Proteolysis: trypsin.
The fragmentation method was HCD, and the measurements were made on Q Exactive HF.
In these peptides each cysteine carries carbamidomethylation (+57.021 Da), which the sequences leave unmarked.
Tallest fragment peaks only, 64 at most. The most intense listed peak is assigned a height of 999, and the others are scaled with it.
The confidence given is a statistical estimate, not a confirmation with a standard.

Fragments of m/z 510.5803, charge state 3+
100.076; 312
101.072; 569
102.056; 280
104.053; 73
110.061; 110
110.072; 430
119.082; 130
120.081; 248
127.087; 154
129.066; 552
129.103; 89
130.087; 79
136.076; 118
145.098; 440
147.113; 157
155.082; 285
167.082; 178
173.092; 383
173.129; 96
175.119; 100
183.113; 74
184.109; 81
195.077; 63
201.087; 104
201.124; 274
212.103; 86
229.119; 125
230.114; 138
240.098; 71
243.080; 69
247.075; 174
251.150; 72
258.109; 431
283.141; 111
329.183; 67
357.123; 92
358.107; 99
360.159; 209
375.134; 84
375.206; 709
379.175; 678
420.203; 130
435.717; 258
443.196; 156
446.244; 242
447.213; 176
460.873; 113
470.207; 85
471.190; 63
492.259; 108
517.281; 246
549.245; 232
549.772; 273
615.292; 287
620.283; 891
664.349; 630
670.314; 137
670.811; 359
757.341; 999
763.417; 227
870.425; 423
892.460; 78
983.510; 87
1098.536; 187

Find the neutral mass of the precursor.
1528.719 Da, obtained as 3 × (m/z − 1.00728).

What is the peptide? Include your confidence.
ATQMDIIHAENMR [very strong, 99%]

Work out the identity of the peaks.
{"y1+": 175.119, "y3+": 420.203, "y4+": 549.245, "y5+": 620.283, "y6+": 757.341, "y6++": 379.175, "y7+": 870.425, "y7++": 435.717, "y8+": 983.510, "y8++": 492.259, "y9+": 1098.536, "y9++": 549.772, "y10++": 615.292, "b2+": 173.092, "y11-H2O++": 670.314, "y11-NH3++": 670.811, "b2-H2O+": 155.082, "b3-H2O+": 283.141, "b8-NH3++": 447.213, "a2+": 145.098, "AE internal": 201.087, "DI-CO internal": 201.124, "TQ-H2O internal": 212.103, "DI internal": 229.119, "TQ internal": 230.114, "MD internal": 247.075, "IH internal": 251.150, "MDI internal": 360.159, "QMD internal": 375.134, "imm Q": 101.072, "imm E": 102.056, "imm M": 104.053, "imm H": 110.072}

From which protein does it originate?
Radixin-like (LOC116303169, A0A6P8INA7, Actinia tenebrosa), residues 522 to 534; number of other genes with the same peptide: 1.

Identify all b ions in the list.
b2.

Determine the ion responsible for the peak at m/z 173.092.
The ion observed at m/z 173.092 is b2+. It represents the first 2 residues (AT), charge 1+.

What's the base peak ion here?
Identity of m/z 757.341: y6+ - the last 6 residues (HAENMR), charge 1+.